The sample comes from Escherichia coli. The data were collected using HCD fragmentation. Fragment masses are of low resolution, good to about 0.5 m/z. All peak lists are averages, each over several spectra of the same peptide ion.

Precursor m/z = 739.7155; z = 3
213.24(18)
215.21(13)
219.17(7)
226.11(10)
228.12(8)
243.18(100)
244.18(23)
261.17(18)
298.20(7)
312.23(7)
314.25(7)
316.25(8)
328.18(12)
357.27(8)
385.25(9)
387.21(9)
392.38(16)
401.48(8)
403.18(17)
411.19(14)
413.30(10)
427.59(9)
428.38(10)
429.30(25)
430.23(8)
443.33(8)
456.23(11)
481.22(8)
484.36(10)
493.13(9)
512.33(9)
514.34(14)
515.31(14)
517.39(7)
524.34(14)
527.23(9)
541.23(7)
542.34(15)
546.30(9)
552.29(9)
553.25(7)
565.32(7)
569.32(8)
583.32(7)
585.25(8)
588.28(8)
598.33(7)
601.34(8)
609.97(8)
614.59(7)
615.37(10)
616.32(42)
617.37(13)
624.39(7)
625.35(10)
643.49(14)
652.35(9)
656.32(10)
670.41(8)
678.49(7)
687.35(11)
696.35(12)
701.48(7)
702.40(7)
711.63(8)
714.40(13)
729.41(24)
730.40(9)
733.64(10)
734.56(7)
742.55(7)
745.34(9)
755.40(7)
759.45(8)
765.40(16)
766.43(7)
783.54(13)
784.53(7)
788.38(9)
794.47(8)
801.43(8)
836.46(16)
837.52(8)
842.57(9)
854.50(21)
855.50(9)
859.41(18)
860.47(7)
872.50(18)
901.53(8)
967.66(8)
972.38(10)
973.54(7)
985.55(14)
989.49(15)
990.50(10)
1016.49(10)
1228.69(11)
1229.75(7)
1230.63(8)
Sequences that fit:
- IVDTLTASALNEPSAM[Oxidation]AAALEL	99%
Calculated monoisotopic mass: 2216.1246 Da
Source protein: Malonyl CoA-acyl carrier protein transacylase (fabD, P0AAI9)
Residues: 288-309
Ions assigned:
213.24	b2
243.18	y2-H2O
261.17	y2
328.18	b3
429.30	b4
430.23	b4 isotope
514.34	a5
524.34	b5-H2O
542.34	b5
569.32	y6-H2O
625.35	b6-H2O
643.49	b6
714.40	b7
742.55	b15++
801.43	b8
842.57	b17-H2O++
854.50	b9-H2O
855.50	b9-H2O isotope
872.50	b9
967.66	b10-H2O
985.55	b10
989.49	y10
990.50	y10 isotope
1228.69	b12
1229.75	b12 isotope